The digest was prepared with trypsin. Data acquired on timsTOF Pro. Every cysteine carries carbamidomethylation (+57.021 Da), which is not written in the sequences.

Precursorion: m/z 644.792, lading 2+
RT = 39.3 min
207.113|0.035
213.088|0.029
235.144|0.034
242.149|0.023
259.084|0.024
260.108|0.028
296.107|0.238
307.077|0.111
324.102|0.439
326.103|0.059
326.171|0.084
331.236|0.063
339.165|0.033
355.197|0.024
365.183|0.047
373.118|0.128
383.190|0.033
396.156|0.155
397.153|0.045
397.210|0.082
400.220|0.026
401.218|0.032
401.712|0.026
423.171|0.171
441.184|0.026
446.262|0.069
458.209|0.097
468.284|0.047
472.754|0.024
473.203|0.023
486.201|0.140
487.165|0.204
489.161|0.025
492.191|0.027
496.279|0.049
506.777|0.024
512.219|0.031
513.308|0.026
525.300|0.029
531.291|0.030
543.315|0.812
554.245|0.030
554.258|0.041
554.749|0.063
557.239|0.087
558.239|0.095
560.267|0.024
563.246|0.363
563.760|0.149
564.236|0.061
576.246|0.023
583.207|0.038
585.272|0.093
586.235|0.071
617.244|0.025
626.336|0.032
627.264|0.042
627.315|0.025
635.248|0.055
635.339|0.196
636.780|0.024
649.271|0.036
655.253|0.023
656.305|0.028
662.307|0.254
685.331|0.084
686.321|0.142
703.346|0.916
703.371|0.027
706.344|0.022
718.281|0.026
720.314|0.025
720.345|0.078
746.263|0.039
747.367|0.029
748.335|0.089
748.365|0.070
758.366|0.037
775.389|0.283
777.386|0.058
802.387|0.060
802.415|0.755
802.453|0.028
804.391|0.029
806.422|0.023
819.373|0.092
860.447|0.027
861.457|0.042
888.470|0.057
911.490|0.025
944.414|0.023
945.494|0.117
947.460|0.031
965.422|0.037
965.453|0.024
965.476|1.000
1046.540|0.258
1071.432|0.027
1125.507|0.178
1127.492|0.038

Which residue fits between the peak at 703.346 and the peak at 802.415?
Difference 99.069, in line with valine (V) (residue mass 99.068).

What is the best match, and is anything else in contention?
  YCYVCPDIAK | 99%

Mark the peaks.
213.088 → internal PD
260.108 → internal VC
296.107 → a2
324.102 → b2
326.171 → internal PDI
331.236 → y3
373.118 → internal CPD
397.210 → internal PDIA
401.712 → y7^2
423.171 → internal CYV
446.262 → y4
486.201 → internal CPDI
487.165 → b3
525.300 → y5-H2O
543.315 → y5
554.258 → y9-H2O^2
554.749 → y9-NH3^2
558.239 → a4
586.235 → b4
685.331 → y6-H2O
686.321 → y6-NH3
703.346 → y6
746.263 → b5
802.415 → y7
947.460 → y8-H2O
965.476 → y8
1071.432 → b8
1125.507 → y9